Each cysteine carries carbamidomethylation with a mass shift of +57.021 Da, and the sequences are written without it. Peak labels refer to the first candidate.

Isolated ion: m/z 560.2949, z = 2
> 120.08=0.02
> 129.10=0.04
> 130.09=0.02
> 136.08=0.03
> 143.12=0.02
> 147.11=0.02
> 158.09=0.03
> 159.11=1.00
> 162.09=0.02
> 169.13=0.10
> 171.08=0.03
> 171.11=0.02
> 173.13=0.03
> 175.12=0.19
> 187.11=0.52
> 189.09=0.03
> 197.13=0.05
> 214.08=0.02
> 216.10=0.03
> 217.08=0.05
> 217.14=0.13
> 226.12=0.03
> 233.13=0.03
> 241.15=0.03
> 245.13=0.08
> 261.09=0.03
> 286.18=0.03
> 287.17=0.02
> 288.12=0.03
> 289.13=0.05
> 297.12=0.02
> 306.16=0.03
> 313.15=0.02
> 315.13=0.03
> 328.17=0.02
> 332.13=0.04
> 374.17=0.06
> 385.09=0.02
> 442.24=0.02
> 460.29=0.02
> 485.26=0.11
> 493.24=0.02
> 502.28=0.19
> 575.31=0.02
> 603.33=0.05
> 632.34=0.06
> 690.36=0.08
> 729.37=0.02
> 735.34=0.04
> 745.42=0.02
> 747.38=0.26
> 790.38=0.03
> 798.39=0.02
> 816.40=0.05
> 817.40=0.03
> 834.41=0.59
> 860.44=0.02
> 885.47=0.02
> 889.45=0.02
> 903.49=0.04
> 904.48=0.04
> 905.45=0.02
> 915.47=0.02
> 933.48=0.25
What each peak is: 158.09: y1-NH3+, 159.11: a2+, 169.13: int. PV-CO, 171.08: int. ST-H2O, 175.12: y1+, 187.11: b2+, 189.09: int. ST, 197.13: int. PV, 286.18: b3+, 289.13: y2-NH3+, 306.16: y2+, 328.17: int. PVM, 485.26: y4-NH3+, 502.28: y4+, 603.33: y5+, 690.36: y6+, 729.37: y7-H2O+, 747.38: y7+, 816.40: y8-H2O+, 834.41: y8+, 915.47: y9-H2O+, 933.48: y9+
Suggested sequence: SVVSGSTPVMR (very high, 99%)
Mods: none
Molecular formula: C46H82N14O16S
Matched intensity: 74%
Bonds covered: 8 of 10
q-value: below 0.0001
Protein match: Methionine--tRNA ligase (metG, B4ESY6)
Organism: Proteus mirabilis
Precursor neutral mass: 1118.575 Da
Another precursor seems to contribute: SQGTLGSAIER (2+), giving 216.10: b2+, 575.31: y5+, 632.34: y6+, 745.42: y7+, 903.49: y9+

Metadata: Species in the dataset: Candida albicans and Proteus mirabilis HI4320. Sample conditions: strain: HI4320; medium: KBM cell culture medium; treatment: none (unconditioned medium); time: 5 h. Digested with trypsin. The data come from Q Exactive HF.